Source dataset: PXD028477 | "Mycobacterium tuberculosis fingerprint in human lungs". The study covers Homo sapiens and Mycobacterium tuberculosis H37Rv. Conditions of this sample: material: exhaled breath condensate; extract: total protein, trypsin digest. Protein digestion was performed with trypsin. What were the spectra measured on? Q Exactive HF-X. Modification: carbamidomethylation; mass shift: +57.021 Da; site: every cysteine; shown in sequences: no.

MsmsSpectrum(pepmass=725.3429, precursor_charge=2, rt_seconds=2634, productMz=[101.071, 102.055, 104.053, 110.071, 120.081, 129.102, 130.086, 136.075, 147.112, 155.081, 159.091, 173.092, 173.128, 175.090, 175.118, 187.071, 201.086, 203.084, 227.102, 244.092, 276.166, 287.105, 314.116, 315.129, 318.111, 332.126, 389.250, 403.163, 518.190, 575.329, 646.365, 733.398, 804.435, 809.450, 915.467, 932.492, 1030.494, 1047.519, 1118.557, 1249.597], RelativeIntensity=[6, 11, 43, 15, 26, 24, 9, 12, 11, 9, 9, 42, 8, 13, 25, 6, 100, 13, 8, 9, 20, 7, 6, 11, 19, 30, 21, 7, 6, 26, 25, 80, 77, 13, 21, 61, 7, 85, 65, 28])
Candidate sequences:
#1 AEMADQASAWLTR (99%)
Molecular formula: C61H96N18O21S | Matched intensity: 86% | Cleavages seen: 11 of 12 | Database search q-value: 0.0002 | Protein match: Complement C4-A (C4A, P0C0L4) | Position in protein: 1279-1291 | Protein's organism: Homo sapiens | Observed mass: 1448.671 Da | Residues whose order the peaks leave open: A1-E2
Annotated peaks:
101.071 → Q immonium
102.055 → E immonium
104.053 → M immonium
159.091 → W immonium
173.092 → a2
175.090 → internal MA-CO
175.118 → y1
187.071 → internal AD
201.086 → b2
203.084 → internal MA
244.092 → internal DQ
276.166 → y2
314.116 → b3-H2O
315.129 → internal ADQ
318.111 → internal MAD
332.126 → b3
389.250 → y3
403.163 → b4
518.190 → b5
575.329 → y4
646.365 → y5
733.398 → y6
804.435 → y7
915.467 → y8-NH3
932.492 → y8
1030.494 → y9-NH3
1047.519 → y9
1118.557 → y10
1249.597 → y11